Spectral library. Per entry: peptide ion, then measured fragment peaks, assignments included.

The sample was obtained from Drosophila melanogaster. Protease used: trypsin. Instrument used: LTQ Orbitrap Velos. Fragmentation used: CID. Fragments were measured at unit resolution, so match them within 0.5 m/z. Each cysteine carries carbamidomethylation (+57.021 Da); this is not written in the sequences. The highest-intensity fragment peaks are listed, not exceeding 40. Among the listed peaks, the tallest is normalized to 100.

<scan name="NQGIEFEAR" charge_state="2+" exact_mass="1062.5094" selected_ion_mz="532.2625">
<mz_array>822.4 821.4 764.4 749.3 742.4 652.3 651.2 643.2 577.1 506.4 505.3 504.4 502.1 501.3 499.3 498.3 497.3 496.2 491.3 488.1 486.2 480.2 479.4 475.3 470.4 468.3 467.4 466.4 458.3 457.3 413.3 410.5 385.3 375.3 351.3 300.2 267.2 246.2 243.1 226.1</mz_array>
<intensity_array>34 100 17 8 7 21 85 17 7 15 10 10 35 9 11 7 20 7 7 10 7 9 74 8 23 9 31 12 22 9 13 10 12 24 8 19 8 17 25 18</intensity_array>
<label>"y7+ 13C" "y7+" "y6+" "" "" "y5+ 13C" "y5+" "" "" "" "y4-NH3+" "y4-H2O+" "" "" "" "" "" "" "" "" "" "" "" "y8++" "" "" "" "" "" "" "b4+" "" "" "y3+" "" "b3+" "" "y2+" "b2+" "b2-NH3+"</label>
</scan>
Chance of being right: 99%

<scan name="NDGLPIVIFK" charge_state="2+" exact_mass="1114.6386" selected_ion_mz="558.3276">
<mz_array>1011.6 887.5 886.6 886.0 829.6 805.6 717.5 716.4 523.0 522.2 519.5 514.3 512.9 512.1 511.0 506.3 505.0 428.2 407.3 402.1 401.3 400.2 386.2 382.3 380.1 373.3 372.3 368.3 358.7 355.3 354.2 337.2 294.2 288.2 287.1 270.1 269.3 230.1 213.1 195.1</mz_array>
<intensity_array>2 4 12 1 2 1 28 100 3 2 2 3 1 3 1 3 2 1 1 2 2 18 10 2 2 1 10 5 2 2 5 2 3 2 25 3 2 16 3 1</intensity_array>
<label>"" "y8+ 13C" "y8+" "" "y7+" "" "y6+ 13C" "y6+" "" "" "" "" "" "" "" "y4+" "" "" "y3+" "" "b4+ 13C" "b4+" "" "" "" "" "a4+" "" "y6++" "" "" "" "y2+" "" "b3+" "b3-NH3+" "" "b2+" "b2-NH3+" ""</label>
</scan>
Chance of being right: 99%

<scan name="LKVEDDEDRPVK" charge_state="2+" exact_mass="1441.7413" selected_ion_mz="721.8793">
<mz_array>1202.5 1201.4 1103.4 1102.4 1100.5 1084.3 974.4 973.4 944.4 894.3 858.3 743.3 694.6 691.9 690.9 686.4 685.7 682.9 682.0 681.0 679.9 674.9 669.8 665.4 662.4 657.7 656.4 648.8 647.3 634.9 615.3 614.4 601.4 599.0 594.3 592.3 585.3 499.3 469.2 242.2</mz_array>
<intensity_array>55 100 37 82 34 23 39 63 48 27 81 39 44 65 63 26 30 72 41 28 43 60 39 66 31 41 22 78 22 33 20 35 84 31 26 23 32 52 26 20</intensity_array>
<label>"y10+ 13C" "y10+" "y9+ 13C" "y9+" "b9+" "y9-H2O+" "y8+ 13C" "y8+" "b8+" "" "y7+" "y6+" "" "" "" "" "" "" "" "" "" "" "" "y11++" "" "" "y11-H2O++" "b11++" "" "" "" "y5+" "y10++" "" "" "y10-H2O++" "b5+" "y4+" "" "b2+"</label>
</scan>
Chance of being right: 99%